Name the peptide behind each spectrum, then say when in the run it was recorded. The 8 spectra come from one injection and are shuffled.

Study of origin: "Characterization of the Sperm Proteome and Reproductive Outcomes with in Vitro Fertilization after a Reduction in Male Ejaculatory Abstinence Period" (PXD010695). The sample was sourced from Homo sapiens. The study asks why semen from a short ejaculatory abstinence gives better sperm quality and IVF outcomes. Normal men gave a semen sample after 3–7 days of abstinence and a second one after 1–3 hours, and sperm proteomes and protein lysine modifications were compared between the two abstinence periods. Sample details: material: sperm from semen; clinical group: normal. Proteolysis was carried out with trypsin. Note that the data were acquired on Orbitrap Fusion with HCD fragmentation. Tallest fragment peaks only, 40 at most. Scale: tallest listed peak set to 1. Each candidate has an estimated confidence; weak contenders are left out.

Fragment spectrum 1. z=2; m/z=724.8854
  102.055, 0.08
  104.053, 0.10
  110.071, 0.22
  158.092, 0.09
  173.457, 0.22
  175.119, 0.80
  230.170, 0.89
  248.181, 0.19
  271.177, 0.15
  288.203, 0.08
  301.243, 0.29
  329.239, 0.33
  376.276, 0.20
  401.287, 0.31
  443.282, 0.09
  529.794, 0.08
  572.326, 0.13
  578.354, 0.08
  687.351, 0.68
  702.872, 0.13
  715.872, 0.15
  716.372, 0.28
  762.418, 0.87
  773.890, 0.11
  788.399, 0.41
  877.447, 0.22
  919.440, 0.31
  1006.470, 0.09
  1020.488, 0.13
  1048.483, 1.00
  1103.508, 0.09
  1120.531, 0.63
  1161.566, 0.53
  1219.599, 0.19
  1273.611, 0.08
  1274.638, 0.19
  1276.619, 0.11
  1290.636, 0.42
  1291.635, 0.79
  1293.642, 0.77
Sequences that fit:
1. [+229.1629]-VNEDTMELLR, fairly confident, 90%
2. [+229.1629]-VNEDTMELIR, doubtful, 10%
The sequence fits with Ile and with Leu.
Peak annotations for the first candidate:
  102.055, 0.08 "immonium E"
  104.053, 0.10 "immonium M"
  110.071, 0.22 "?"
  158.092, 0.09 "y1-NH3"
  173.457, 0.22 "?"
  175.119, 0.80 "y1"
  230.170, 0.89 "whole tag"
  248.181, 0.19 "?"
  271.177, 0.15 "y2-NH3"
  288.203, 0.08 "y2"
  301.243, 0.29 "a1"
  329.239, 0.33 "b1"
  376.276, 0.20 "?"
  401.287, 0.31 "y3"
  443.282, 0.09 "b2"
  529.794, 0.08 "?"
  572.326, 0.13 "b3"
  578.354, 0.08 "?"
  687.351, 0.68 "b4"
  702.872, 0.13 "?"
  715.872, 0.15 "?"
  716.372, 0.28 "prec-NH3++"
  762.418, 0.87 "y6"
  773.890, 0.11 "?"
  788.399, 0.41 "b5"
  877.447, 0.22 "y7"
  919.440, 0.31 "b6"
  1006.470, 0.09 "?"
  1020.488, 0.13 "a7"
  1048.483, 1.00 "b7"
  1103.508, 0.09 "y9-NH3"
  1120.531, 0.63 "y9"
  1161.566, 0.53 "b8"
  1219.599, 0.19 "?"
  1273.611, 0.08 "?"
  1274.638, 0.19 "?"
  1276.619, 0.11 "?"
  1290.636, 0.42 "?"
  1291.635, 0.79 "?"
  1293.642, 0.77 "?"
tR = 24.9 min

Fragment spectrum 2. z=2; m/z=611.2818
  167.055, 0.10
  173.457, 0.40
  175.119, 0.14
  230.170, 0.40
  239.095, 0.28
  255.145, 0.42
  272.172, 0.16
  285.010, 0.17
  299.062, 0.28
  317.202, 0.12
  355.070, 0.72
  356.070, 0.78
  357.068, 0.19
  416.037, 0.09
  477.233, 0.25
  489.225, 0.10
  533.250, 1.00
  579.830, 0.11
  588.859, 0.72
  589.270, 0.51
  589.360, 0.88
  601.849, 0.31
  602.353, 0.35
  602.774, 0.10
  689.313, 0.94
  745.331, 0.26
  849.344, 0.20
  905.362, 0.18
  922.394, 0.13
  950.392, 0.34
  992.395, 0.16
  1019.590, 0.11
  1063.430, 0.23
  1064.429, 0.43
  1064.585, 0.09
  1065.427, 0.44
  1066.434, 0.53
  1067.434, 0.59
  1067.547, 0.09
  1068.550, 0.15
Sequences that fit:
1. [+229.1629]-SC[+57.0215]PDC[+57.0215]TPR, confident, 99%
Peak annotations:
  167.055, 0.10 "?"
  173.457, 0.40 "?"
  175.119, 0.14 "y1"
  230.170, 0.40 "whole tag"
  239.095, 0.28 "?"
  255.145, 0.42 "y2-NH3"
  272.172, 0.16 "y2"
  285.010, 0.17 "?"
  299.062, 0.28 "?"
  317.202, 0.12 "b1"
  355.070, 0.72 "?"
  356.070, 0.78 "?"
  357.068, 0.19 "?"
  416.037, 0.09 "?"
  477.233, 0.25 "b2"
  489.225, 0.10 "?"
  533.250, 1.00 "y4"
  579.830, 0.11 "?"
  588.859, 0.72 "?"
  589.270, 0.51 "?"
  589.360, 0.88 "?"
  601.849, 0.31 "?"
  602.353, 0.35 "?"
  602.774, 0.10 "prec-NH3++"
  689.313, 0.94 "b4"
  745.331, 0.26 "y6"
  849.344, 0.20 "b5"
  905.362, 0.18 "y7"
  922.394, 0.13 "a6"
  950.392, 0.34 "b6"
  992.395, 0.16 "?"
  1019.590, 0.11 "?"
  1063.430, 0.23 "?"
  1064.429, 0.43 "?"
  1064.585, 0.09 "?"
  1065.427, 0.44 "?"
  1066.434, 0.53 "?"
  1067.434, 0.59 "?"
  1067.547, 0.09 "?"
  1068.550, 0.15 "?"
tR = 9.5 min

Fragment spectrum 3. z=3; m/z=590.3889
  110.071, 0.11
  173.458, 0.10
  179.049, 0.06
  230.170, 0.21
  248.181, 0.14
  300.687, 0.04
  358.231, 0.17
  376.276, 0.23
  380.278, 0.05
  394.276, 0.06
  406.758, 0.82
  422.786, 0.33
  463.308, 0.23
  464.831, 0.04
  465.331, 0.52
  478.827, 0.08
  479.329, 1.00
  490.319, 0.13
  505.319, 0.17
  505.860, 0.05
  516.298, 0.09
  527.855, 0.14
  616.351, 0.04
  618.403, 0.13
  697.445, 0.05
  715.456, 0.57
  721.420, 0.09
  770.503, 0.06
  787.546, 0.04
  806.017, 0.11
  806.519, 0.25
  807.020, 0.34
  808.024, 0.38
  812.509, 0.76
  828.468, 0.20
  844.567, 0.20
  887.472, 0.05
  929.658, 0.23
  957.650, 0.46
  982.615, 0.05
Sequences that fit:
1. [+229.1629]-TK[+229.1629]VGLPPLEK[+229.1629], confident, 99%
Peak annotations:
  110.071, 0.11 "?"
  173.458, 0.10 "?"
  179.049, 0.06 "?"
  230.170, 0.21 "whole tag"
  248.181, 0.14 "?"
  300.687, 0.04 "?"
  358.231, 0.17 "y4++"
  376.276, 0.23 "y1"
  380.278, 0.05 "?"
  394.276, 0.06 "b3++"
  406.758, 0.82 "y5++"
  422.786, 0.33 "b4++"
  463.308, 0.23 "?"
  464.831, 0.04 "?"
  465.331, 0.52 "?"
  478.827, 0.08 "?"
  479.329, 1.00 "b5++"
  490.319, 0.13 "?"
  505.319, 0.17 "y2"
  505.860, 0.05 "?"
  516.298, 0.09 "?"
  527.855, 0.14 "b6++"
  616.351, 0.04 "?"
  618.403, 0.13 "y3"
  697.445, 0.05 "b9++"
  715.456, 0.57 "y4"
  721.420, 0.09 "?"
  770.503, 0.06 "?"
  787.546, 0.04 "b3"
  806.017, 0.11 "?"
  806.519, 0.25 "?"
  807.020, 0.34 "?"
  808.024, 0.38 "?"
  812.509, 0.76 "y5"
  828.468, 0.20 "?"
  844.567, 0.20 "b4"
  887.472, 0.05 "?"
  929.658, 0.23 "a5"
  957.650, 0.46 "b5"
  982.615, 0.05 "y7"
tR = 23.0 min

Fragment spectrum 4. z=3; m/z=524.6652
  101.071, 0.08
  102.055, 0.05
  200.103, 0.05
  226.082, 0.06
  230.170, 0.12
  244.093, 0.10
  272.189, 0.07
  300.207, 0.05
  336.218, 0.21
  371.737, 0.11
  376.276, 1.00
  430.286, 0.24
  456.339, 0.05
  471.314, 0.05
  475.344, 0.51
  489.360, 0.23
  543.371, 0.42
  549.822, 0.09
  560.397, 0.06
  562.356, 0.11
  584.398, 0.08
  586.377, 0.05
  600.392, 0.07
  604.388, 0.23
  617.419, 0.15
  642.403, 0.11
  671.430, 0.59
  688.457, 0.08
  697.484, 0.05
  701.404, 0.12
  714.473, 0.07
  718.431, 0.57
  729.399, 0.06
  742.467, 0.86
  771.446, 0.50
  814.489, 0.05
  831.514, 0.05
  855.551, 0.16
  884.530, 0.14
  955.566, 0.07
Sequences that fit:
1. [+229.1629]-LIGEELAQLK[+229.1629], confident, 99%
Peak annotations:
  101.071, 0.08 "immonium Q"
  102.055, 0.05 "immonium E"
  200.103, 0.05 "int AQ"
  226.082, 0.06 "?"
  230.170, 0.12 "whole tag"
  244.093, 0.10 "?"
  272.189, 0.07 "?"
  300.207, 0.05 "?"
  336.218, 0.21 "y4-NH3++"
  371.737, 0.11 "?"
  376.276, 1.00 "y1"
  430.286, 0.24 "?"
  456.339, 0.05 "b2"
  471.314, 0.05 "?"
  475.344, 0.51 "?"
  489.360, 0.23 "y2"
  543.371, 0.42 "?"
  549.822, 0.09 "y8-H2O++"
  560.397, 0.06 "?"
  562.356, 0.11 "?"
  584.398, 0.08 "?"
  586.377, 0.05 "?"
  600.392, 0.07 "y3-NH3"
  604.388, 0.23 "?"
  617.419, 0.15 "y3"
  642.403, 0.11 "b4"
  671.430, 0.59 "y4-NH3"
  688.457, 0.08 "y4"
  697.484, 0.05 "?"
  701.404, 0.12 "?"
  714.473, 0.07 "?"
  718.431, 0.57 "?"
  729.399, 0.06 "?"
  742.467, 0.86 "?"
  771.446, 0.50 "b5"
  814.489, 0.05 "?"
  831.514, 0.05 "?"
  855.551, 0.16 "?"
  884.530, 0.14 "b6"
  955.566, 0.07 "b7"
tR = 32.3 min

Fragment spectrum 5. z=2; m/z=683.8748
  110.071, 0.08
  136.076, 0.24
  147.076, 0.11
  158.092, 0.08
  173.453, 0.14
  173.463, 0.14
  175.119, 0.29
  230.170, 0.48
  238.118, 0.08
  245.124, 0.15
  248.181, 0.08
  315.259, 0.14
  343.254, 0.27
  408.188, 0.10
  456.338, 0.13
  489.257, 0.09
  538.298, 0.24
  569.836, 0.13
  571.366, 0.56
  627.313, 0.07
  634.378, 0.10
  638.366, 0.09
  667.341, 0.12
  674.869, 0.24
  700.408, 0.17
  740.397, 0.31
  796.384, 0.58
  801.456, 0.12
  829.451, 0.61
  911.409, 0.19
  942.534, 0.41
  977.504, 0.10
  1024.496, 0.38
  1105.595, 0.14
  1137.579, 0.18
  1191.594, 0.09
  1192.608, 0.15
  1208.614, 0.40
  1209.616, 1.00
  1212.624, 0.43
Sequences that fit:
1. [+229.1629]-LLDEELYSR, confident, 99%
Peak annotations:
  110.071, 0.08 "?"
  136.076, 0.24 "immonium Y"
  147.076, 0.11 "?"
  158.092, 0.08 "y1-NH3"
  173.453, 0.14 "?"
  173.463, 0.14 "?"
  175.119, 0.29 "y1"
  230.170, 0.48 "whole tag"
  238.118, 0.08 "?"
  245.124, 0.15 "y2-NH3"
  248.181, 0.08 "?"
  315.259, 0.14 "a1"
  343.254, 0.27 "b1"
  408.188, 0.10 "y3-NH3"
  456.338, 0.13 "b2"
  489.257, 0.09 "?"
  538.298, 0.24 "y4"
  569.836, 0.13 "?"
  571.366, 0.56 "b3"
  627.313, 0.07 "?"
  634.378, 0.10 "?"
  638.366, 0.09 "?"
  667.341, 0.12 "y5"
  674.869, 0.24 "prec-H2O++"
  700.408, 0.17 "b4"
  740.397, 0.31 "?"
  796.384, 0.58 "y6"
  801.456, 0.12 "a5"
  829.451, 0.61 "b5"
  911.409, 0.19 "y7"
  942.534, 0.41 "b6"
  977.504, 0.10 "?"
  1024.496, 0.38 "y8"
  1105.595, 0.14 "b7"
  1137.579, 0.18 "?"
  1191.594, 0.09 "?"
  1192.608, 0.15 "?"
  1208.614, 0.40 "?"
  1209.616, 1.00 "?"
  1212.624, 0.43 "?"
tR = 26.6 min

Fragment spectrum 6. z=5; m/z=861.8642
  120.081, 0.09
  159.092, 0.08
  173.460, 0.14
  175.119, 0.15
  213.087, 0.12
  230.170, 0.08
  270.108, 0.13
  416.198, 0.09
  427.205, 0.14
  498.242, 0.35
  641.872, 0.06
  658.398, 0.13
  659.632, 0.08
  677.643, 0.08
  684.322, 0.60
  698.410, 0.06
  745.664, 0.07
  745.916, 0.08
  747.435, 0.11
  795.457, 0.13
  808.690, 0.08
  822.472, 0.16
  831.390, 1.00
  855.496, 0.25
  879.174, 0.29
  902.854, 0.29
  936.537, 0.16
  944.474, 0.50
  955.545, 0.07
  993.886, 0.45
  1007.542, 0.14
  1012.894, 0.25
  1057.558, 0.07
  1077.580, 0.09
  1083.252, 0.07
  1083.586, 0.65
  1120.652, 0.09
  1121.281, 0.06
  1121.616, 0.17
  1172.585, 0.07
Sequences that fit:
1. [+229.1629]-VTVEHPDK[+229.1629]LEEK[+229.1629]FPQVAATGDGPDIIFWAHDR, confident, 99%
Peak annotations:
  120.081, 0.09 "immonium F"
  159.092, 0.08 "immonium W"
  173.460, 0.14 "?"
  175.119, 0.15 "y1"
  213.087, 0.12 "int PD"
  230.170, 0.08 "whole tag"
  270.108, 0.13 "int DGP"
  416.198, 0.09 "y6++"
  427.205, 0.14 "y3"
  498.242, 0.35 "y4"
  641.872, 0.06 "?"
  658.398, 0.13 "b4"
  659.632, 0.08 "?"
  677.643, 0.08 "?"
  684.322, 0.60 "y5"
  698.410, 0.06 "b12+++"
  745.664, 0.07 "?"
  745.916, 0.08 "?"
  747.435, 0.11 "b13+++"
  795.457, 0.13 "b5"
  808.690, 0.08 "?"
  822.472, 0.16 "b15+++"
  831.390, 1.00 "y6"
  855.496, 0.25 "b16+++"
  879.174, 0.29 "b17+++"
  902.854, 0.29 "b18+++"
  936.537, 0.16 "b19+++"
  944.474, 0.50 "y7"
  955.545, 0.07 "b20+++"
  993.886, 0.45 "b21+++"
  1007.542, 0.14 "b7"
  1012.894, 0.25 "b22+++"
  1057.558, 0.07 "y8"
  1077.580, 0.09 "?"
  1083.252, 0.07 "?"
  1083.586, 0.65 "b24+++"
  1120.652, 0.09 "b13++"
  1121.281, 0.06 "b25+++"
  1121.616, 0.17 "b25+++ isotope"
  1172.585, 0.07 "y9"
tR = 29.4 min

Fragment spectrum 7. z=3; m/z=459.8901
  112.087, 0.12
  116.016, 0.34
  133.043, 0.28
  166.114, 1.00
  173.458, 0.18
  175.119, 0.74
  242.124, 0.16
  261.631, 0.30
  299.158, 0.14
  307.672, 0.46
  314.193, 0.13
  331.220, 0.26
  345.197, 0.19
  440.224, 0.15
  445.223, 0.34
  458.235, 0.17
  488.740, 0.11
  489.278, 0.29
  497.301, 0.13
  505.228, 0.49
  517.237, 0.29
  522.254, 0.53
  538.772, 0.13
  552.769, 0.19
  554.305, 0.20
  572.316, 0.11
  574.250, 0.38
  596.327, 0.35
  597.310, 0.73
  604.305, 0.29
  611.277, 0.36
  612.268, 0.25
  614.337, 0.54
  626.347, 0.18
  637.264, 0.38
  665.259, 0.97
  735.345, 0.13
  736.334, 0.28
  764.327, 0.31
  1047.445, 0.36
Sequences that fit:
1. [+229.1629]-DC[+57.0215]C[+57.0215]VPADRR, confident, 99%
Peak annotations:
  112.087, 0.12 "immonium R-NH3"
  116.016, 0.34 "?"
  133.043, 0.28 "immonium C(cam)"
  166.114, 1.00 "y2++"
  173.458, 0.18 "?"
  175.119, 0.74 "y1"
  242.124, 0.16 "?"
  261.631, 0.30 "?"
  299.158, 0.14 "y5-NH3++"
  307.672, 0.46 "y5++"
  314.193, 0.13 "y2-NH3"
  331.220, 0.26 "y2"
  345.197, 0.19 "b1"
  440.224, 0.15 "int PADR"
  445.223, 0.34 "?"
  458.235, 0.17 "?"
  488.740, 0.11 "?"
  489.278, 0.29 "?"
  497.301, 0.13 "?"
  505.228, 0.49 "b2"
  517.237, 0.29 "y8++"
  522.254, 0.53 "?"
  538.772, 0.13 "?"
  552.769, 0.19 "?"
  554.305, 0.20 "?"
  572.316, 0.11 "?"
  574.250, 0.38 "?"
  596.327, 0.35 "y5-H2O"
  597.310, 0.73 "y5-NH3"
  604.305, 0.29 "?"
  611.277, 0.36 "?"
  612.268, 0.25 "?"
  614.337, 0.54 "y5"
  626.347, 0.18 "?"
  637.264, 0.38 "a3"
  665.259, 0.97 "b3"
  735.345, 0.13 "?"
  736.334, 0.28 "a4"
  764.327, 0.31 "b4"
  1047.445, 0.36 "b7"
tR = 9.6 min

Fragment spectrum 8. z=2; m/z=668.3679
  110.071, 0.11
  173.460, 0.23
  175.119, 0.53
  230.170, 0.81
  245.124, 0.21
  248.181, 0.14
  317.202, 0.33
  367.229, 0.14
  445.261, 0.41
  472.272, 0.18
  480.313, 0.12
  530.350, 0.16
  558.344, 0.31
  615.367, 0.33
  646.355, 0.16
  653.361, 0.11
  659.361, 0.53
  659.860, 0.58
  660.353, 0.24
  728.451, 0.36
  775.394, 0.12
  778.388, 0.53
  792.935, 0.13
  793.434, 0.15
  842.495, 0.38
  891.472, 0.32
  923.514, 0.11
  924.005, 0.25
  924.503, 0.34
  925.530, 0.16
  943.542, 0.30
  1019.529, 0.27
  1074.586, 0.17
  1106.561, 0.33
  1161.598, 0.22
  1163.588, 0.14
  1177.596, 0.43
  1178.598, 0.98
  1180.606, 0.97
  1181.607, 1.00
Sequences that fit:
1. [+229.1629]-SQIGLNTMSR, confident, 99%
Peak annotations:
  110.071, 0.11 "?"
  173.460, 0.23 "?"
  175.119, 0.53 "y1"
  230.170, 0.81 "whole tag"
  245.124, 0.21 "y2-NH3"
  248.181, 0.14 "?"
  317.202, 0.33 "b1"
  367.229, 0.14 "?"
  445.261, 0.41 "b2"
  472.272, 0.18 "?"
  480.313, 0.12 "?"
  530.350, 0.16 "a3"
  558.344, 0.31 "b3"
  615.367, 0.33 "b4"
  646.355, 0.16 "?"
  653.361, 0.11 "?"
  659.361, 0.53 "prec-H2O++"
  659.860, 0.58 "prec-NH3++"
  660.353, 0.24 "?"
  728.451, 0.36 "b5"
  775.394, 0.12 "?"
  778.388, 0.53 "y7"
  792.935, 0.13 "?"
  793.434, 0.15 "?"
  842.495, 0.38 "b6"
  891.472, 0.32 "y8"
  923.514, 0.11 "?"
  924.005, 0.25 "?"
  924.503, 0.34 "?"
  925.530, 0.16 "b7-H2O"
  943.542, 0.30 "b7"
  1019.529, 0.27 "y9"
  1074.586, 0.17 "b8"
  1106.561, 0.33 "?"
  1161.598, 0.22 "?"
  1163.588, 0.14 "?"
  1177.596, 0.43 "?"
  1178.598, 0.98 "?"
  1180.606, 0.97 "?"
  1181.607, 1.00 "?"
tR = 18.7 min